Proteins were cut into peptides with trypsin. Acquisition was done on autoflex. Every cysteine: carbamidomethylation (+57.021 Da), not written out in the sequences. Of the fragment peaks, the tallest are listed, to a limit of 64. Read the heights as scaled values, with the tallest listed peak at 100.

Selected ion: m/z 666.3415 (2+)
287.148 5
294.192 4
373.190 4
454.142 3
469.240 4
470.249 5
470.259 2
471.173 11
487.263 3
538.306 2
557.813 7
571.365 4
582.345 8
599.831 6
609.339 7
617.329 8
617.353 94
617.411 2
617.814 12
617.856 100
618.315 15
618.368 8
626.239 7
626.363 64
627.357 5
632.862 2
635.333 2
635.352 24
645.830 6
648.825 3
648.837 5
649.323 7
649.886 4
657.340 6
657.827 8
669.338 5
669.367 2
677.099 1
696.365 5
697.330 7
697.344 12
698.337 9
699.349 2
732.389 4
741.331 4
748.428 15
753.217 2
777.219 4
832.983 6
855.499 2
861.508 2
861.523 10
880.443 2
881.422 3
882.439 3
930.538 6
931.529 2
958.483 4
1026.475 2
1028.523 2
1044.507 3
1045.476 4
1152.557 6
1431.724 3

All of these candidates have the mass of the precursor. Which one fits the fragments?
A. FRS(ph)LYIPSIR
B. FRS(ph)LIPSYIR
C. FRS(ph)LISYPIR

Candidate B: FRS(ph)LIPSYIR.

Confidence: confident
Marked peaks:
287.148 b2-17
454.142 b3-17
471.173 b3
538.306 y4
617.329 y5-18
617.353 precursor-98(2+)
617.856 precursor-98(2+) isotope
618.315 y5-17
635.352 y5
657.340 precursor-18(2+)
657.827 precursor-17(2+)
697.344 b5
748.428 y6
861.523 y7
881.422 b7
930.538 y8-98
1026.475 b8-18
1028.523 y8
1044.507 b8